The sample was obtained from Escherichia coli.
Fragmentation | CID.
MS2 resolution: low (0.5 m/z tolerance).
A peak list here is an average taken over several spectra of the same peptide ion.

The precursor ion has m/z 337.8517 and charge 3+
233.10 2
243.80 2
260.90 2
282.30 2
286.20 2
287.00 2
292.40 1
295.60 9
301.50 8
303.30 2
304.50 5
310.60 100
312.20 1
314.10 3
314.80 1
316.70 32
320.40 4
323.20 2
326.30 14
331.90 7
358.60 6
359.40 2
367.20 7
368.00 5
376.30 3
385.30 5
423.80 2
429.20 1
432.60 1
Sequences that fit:
- M[+15.9949]LQHTPIR [0.90]
PTMs: oxidation on M1
Elemental formula: C43H74N14O12S
Protein's organism: Escherichia coli
Stretches of unproven order: M1-T5, P6-R8
Peak labels: 233.10 a2; 385.30 y3